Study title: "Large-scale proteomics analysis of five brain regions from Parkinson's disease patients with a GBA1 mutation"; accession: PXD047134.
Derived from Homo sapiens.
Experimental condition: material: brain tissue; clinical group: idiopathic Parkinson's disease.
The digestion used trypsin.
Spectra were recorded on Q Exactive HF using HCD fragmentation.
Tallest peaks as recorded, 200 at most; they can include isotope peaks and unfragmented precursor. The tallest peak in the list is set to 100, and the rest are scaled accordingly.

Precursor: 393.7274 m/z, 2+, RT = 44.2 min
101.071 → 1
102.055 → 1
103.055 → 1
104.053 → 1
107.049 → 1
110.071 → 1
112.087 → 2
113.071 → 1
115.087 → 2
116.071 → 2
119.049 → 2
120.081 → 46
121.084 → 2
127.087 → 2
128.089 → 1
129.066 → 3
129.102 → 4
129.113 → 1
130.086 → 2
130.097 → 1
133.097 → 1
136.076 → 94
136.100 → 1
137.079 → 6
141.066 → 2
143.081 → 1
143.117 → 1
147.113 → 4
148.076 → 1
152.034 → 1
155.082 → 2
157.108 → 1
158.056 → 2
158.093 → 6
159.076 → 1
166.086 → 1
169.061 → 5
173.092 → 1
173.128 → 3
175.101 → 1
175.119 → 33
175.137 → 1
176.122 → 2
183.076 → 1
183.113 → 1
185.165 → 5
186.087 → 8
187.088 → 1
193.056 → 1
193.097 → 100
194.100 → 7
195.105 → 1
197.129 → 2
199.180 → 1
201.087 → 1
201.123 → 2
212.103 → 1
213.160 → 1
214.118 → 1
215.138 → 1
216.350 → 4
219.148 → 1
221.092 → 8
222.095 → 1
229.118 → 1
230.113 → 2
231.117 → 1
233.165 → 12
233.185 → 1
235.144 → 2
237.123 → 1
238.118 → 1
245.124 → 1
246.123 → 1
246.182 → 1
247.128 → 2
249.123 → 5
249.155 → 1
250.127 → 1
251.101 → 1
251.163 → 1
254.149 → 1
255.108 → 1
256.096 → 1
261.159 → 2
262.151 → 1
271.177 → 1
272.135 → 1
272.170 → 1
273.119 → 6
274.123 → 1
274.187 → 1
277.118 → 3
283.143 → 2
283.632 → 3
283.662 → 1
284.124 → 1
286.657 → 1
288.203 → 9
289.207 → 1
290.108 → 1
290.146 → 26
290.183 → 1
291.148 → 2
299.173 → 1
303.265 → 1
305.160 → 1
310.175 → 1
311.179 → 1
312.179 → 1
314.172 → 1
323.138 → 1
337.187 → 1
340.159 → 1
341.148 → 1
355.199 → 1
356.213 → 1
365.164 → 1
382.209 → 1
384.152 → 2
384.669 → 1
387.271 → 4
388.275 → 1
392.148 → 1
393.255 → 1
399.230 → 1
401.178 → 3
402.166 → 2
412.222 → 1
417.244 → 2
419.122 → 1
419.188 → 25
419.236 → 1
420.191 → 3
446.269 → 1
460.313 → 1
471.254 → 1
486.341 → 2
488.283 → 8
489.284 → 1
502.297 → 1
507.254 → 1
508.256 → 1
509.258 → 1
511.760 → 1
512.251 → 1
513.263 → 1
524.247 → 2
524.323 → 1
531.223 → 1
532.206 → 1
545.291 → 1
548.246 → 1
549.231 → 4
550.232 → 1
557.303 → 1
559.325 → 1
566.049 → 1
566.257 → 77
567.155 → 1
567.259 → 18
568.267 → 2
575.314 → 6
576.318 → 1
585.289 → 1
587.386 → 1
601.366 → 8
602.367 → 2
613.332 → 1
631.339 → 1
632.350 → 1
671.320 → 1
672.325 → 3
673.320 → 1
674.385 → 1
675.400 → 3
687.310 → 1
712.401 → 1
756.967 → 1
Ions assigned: {"175.119": "y1", "288.203": "y2", "417.244": "y3", "488.283": "y4", "601.366": "y5", "186.087": "b2", "299.173": "b3", "157.108": "y1-H2O", "471.254": "y4-NH3", "712.401": "y6-NH3", "356.213": "y6-H2O++", "169.061": "b2-NH3", "158.093": "a2", "271.177": "a3", "101.071": "Q immonium", "102.055": "E immonium", "112.087": "R-NH3 immonium", "129.113": "R immonium", "176.122": "y1 M+1", "289.207": "y2 M+1", "489.284": "y4 M+1", "602.367": "y5 M+1"}
Possible peptides:
1. GQIAELR 60%
2. QGLAELR 10%
More than one sequence is compatible with the scan.
Observed mass: 785.440 Da